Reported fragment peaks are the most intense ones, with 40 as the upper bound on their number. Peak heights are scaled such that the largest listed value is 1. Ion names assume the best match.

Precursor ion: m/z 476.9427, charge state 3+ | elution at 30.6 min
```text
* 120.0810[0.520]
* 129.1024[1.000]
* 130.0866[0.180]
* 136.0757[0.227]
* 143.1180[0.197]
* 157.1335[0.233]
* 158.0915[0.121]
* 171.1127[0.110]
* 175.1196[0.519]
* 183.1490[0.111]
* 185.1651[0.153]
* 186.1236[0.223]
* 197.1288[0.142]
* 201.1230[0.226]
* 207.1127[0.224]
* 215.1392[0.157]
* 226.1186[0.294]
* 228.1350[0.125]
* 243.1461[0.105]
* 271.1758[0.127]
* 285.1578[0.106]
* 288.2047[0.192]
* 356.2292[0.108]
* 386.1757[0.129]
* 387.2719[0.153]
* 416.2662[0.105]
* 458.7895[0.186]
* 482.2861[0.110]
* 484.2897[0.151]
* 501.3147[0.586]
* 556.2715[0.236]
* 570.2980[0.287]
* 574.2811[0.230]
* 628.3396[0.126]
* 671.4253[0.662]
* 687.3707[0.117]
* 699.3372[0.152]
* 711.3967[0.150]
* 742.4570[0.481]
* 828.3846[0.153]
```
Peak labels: 175.1196 is y1 +R; 288.2047 is y2 +L; 387.2719 is y3 +V; 501.3147 is y4 +N; 671.4253 is y6 +GL; 742.4570 is y7 +A; 574.2811 is b6; 687.3707 is b7 +I; 158.0915 is y1-NH3; 271.1758 is y2-NH3; 484.2897 is y4-NH3; 556.2715 is b6-H2O; 285.1578 is internal-GLN
Top candidate: TKDAGTIAGLNVLR
Confidence: firm
PTMs: none
Chemical formula: C61H109N19O20
Error: -2.3 ppm
Share of listed intensity explained: 39%
Backbone bonds with an ion: 7 of 13
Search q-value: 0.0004
Precursor neutral mass: 1427.806 Da

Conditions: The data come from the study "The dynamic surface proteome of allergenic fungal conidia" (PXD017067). Sample conditions: organism: Alternaria alternata; material: resting conidia. Proteins were digested with trypsin. The measurements were made on Q Exactive.